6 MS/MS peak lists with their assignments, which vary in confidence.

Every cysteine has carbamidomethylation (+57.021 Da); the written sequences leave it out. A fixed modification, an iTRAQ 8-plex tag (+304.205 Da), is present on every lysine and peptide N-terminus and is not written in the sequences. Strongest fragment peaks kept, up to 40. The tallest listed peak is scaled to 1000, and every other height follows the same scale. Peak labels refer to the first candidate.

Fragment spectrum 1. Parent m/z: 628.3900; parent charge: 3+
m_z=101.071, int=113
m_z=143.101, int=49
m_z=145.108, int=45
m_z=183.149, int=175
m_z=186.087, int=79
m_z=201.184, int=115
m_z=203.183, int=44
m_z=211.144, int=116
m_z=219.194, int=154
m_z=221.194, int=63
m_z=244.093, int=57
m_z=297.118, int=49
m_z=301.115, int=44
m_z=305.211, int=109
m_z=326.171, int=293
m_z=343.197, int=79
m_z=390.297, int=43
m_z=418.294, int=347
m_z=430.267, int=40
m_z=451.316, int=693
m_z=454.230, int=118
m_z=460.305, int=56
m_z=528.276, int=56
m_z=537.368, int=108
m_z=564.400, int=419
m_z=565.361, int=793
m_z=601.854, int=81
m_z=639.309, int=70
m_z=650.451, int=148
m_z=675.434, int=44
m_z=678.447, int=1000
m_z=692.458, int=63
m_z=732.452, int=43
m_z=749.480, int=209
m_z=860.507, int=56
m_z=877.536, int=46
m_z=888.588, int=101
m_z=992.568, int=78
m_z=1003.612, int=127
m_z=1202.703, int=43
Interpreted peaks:
immonium Q 101.071
internal IP-CO 183.149
internal QG 186.087
internal IP 211.144
internal DQ 244.093
internal DQG 301.115
cleaved tag 305.211
internal PLD 326.171
a(1) 390.297
b(1) 418.294
y(1) 451.316
internal PLDQ 454.230
a(2) 537.368
y(2) 564.400
b(2) 565.361
y(8)++ 601.854
internal PLDQGQ 639.309
a(3) 650.451
y(3)-NH3 675.434
b(3) 678.447
y(3) 692.458
y(4)-NH3 732.452
y(4) 749.480
y(5)-NH3 860.507
y(5) 877.536
b(5) 888.588
y(6) 992.568
b(6) 1003.612
y(8) 1202.703
Putative IDs:
1. LFIPLDQGQLK picked at isotope +3 - 0.99
PTMs: only the fixed ones
Explained intensity: 88%
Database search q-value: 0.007
Species: Phaeodactylum tricornutum
Stretches of unproven order: P4-L5

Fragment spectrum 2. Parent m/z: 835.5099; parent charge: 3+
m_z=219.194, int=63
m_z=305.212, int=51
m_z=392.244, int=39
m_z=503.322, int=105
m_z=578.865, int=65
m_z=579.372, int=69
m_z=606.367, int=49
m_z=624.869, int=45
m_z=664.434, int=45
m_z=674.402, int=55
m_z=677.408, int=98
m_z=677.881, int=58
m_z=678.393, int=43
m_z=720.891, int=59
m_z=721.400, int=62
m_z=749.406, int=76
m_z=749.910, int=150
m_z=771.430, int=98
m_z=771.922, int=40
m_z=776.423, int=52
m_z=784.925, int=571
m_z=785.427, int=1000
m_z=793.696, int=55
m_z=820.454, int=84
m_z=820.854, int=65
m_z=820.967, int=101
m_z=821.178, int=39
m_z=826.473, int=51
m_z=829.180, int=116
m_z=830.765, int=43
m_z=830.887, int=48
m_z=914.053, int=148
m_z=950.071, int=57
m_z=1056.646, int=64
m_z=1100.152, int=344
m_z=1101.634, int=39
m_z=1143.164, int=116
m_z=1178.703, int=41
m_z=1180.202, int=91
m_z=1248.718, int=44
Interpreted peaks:
cleaved tag 305.212
b(1) 392.244
y(6)++ 503.322
b(3) 606.367
y(9)++ 624.869
y(3) 664.434
y(10)++ 674.402
b(4) 677.408
precursor-H2O+++ 829.180
y(15)++ 914.053
y(18)++ 1056.646
y(9) 1248.718
Putative IDs:
1. STLAPLGLVVGADELVGKR picked at isotope +1 - 0.75

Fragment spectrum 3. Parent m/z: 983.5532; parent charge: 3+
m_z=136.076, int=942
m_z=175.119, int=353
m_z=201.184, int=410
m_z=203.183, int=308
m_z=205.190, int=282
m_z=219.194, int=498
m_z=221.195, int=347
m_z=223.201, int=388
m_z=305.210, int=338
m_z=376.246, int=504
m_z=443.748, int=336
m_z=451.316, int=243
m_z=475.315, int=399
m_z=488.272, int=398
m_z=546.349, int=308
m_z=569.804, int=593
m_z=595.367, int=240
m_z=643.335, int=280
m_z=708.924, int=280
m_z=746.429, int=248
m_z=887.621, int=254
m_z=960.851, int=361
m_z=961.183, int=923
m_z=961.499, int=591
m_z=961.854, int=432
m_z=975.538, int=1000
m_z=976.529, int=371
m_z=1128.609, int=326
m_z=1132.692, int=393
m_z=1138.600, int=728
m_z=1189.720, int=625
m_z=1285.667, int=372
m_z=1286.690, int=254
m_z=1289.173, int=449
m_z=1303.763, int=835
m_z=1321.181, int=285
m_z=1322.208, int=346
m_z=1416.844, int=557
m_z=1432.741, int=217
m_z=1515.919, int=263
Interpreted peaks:
immonium Y 136.076
y(1) 175.119
cleaved tag 305.210
b(1) 376.246
b(2) 475.315
b(3) 546.349
y(8)++ 595.367
y(10)++ 708.924
b(5) 746.429
b(8) 975.538
y(7) 1132.692
b(9) 1138.600
y(8) 1189.720
b(10) 1285.667
y(21)++ 1286.690
y(9) 1303.763
y(10) 1416.844
b(11) 1432.741
y(11) 1515.919
Putative IDs:
1. AVAAETGAYFFVINGPEVISKR picked at isotope +1 - 0.99
PTMs: only the fixed ones
Explained intensity: 51%
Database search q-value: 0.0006
Species: Phaeodactylum tricornutum
Stretches of unproven order: A4-E5, T6-A8, P16-K21

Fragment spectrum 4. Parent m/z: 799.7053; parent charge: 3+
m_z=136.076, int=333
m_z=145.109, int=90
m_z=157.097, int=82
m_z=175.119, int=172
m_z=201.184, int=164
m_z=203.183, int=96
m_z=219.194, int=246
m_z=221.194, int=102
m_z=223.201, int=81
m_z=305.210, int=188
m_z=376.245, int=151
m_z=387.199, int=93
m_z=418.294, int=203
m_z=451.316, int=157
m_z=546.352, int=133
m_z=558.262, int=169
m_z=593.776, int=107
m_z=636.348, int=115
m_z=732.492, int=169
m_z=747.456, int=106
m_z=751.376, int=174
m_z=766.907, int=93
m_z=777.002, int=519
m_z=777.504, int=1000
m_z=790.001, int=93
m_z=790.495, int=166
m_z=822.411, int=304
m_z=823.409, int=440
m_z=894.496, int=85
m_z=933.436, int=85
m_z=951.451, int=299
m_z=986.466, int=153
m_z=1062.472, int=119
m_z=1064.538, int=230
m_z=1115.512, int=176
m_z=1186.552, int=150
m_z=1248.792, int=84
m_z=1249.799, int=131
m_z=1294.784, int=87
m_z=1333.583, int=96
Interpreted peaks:
immonium Y 136.076
y(1) 175.119
cleaved tag 305.210
y(5) 636.348
y(6) 751.376
y(7) 822.411
b(6) 823.409
y(8)-H2O 933.436
y(8) 951.451
b(7) 986.466
y(9) 1064.538
b(8) 1115.512
b(9) 1186.552
b(10) 1333.583
Putative IDs:
1. TSGASDYEAM[Oxidation]LQ[Deamidated]ADSQFVR - 0.99
PTMs: oxidation on M10 and deamidation on Q12
Explained intensity: 39%
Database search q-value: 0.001
Species: Phaeodactylum tricornutum
Stretches of unproven order: T1-D6, S15-V18

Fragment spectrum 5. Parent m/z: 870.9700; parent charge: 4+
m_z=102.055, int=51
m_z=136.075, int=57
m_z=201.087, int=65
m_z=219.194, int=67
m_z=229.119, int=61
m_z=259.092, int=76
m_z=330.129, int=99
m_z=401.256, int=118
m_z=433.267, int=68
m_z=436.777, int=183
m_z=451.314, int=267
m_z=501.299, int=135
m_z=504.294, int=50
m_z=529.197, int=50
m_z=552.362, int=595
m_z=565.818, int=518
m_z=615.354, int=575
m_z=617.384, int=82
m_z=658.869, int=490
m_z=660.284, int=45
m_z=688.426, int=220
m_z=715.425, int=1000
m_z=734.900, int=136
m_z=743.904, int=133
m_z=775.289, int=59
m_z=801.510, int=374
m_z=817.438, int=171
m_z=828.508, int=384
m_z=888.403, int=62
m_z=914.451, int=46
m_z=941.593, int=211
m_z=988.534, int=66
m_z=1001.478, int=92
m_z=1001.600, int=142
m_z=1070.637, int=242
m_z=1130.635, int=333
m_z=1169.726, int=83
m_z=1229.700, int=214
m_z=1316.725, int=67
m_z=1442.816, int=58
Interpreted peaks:
immonium E 102.055
immonium Y 136.075
internal AE 201.087
internal EV 229.119
internal EE 259.092
internal AEE 330.129
b(1) 433.267
y(1) 451.314
y(2) 552.362
b(3) 617.384
b(4) 688.426
y(3) 715.425
b(5) 801.510
y(4) 828.508
y(5) 941.593
y(15)++ 988.534
b(7) 1001.600
y(6) 1070.637
b(8) 1130.635
y(7) 1169.726
b(9) 1229.700
b(10) 1316.725
y(10) 1442.816
Putative IDs:
1. QALAIAEEVSSTFLSGESDAVELLYTK picked at isotope +1 - 0.99
PTMs: only the fixed ones
Explained intensity: 62%
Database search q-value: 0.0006
Species: Phaeodactylum tricornutum
Stretches of unproven order: A2-L3, A6-E7, S11-T12, F13-E17, S18-A20

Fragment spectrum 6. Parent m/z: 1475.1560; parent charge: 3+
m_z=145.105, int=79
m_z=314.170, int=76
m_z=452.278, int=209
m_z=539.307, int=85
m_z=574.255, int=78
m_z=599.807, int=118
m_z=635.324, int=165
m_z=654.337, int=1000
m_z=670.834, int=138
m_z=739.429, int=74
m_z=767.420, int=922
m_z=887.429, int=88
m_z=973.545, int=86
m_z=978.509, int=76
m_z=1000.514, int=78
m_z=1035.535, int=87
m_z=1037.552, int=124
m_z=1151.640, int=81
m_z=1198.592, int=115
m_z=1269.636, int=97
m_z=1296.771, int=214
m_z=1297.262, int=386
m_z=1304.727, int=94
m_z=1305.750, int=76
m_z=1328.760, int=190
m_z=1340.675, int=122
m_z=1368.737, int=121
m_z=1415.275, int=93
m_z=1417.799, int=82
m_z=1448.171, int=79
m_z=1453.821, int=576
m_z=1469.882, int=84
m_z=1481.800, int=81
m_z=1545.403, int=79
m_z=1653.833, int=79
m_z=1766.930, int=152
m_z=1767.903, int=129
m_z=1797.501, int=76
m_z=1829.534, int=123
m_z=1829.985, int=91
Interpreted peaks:
internal AIE 314.170
b(1) 452.278
b(2) 539.307
internal PNGYAA 574.255
b(3) 654.337
a(4) 739.429
b(4) 767.420
y(9)-CH4SO 973.545
b(6) 978.509
b(7) 1035.535
y(9) 1037.552
b(8) 1198.592
b(9) 1269.636
y(12)-CH4SO 1304.727
y(21)++ 1328.760
b(10) 1340.675
y(12) 1368.737
y(13) 1481.800
b(13) 1653.833
b(14) 1766.930
Putative IDs:
1. FSDIPNGYAAIEAIPYAGKLQLLAFIGALEVFVM[Oxidation]R picked at isotope +1 - 0.90
PTMs: oxidation on M34
Explained intensity: 58%
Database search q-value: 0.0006
Species: Phaeodactylum tricornutum
Stretches of unproven order: P5-N6, I11-A13, P15-L22, A24-I26, G27-R35

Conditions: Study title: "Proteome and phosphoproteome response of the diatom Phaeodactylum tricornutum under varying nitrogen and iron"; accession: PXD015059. Source organism: Phaeodactylum tricornutum. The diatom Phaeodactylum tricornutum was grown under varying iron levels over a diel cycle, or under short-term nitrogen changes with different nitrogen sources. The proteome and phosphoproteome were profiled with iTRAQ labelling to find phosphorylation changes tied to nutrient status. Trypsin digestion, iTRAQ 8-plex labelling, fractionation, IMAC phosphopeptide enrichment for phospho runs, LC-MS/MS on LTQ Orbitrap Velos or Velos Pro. Digestion of the proteins employed trypsin. Run on LTQ Orbitrap Velos.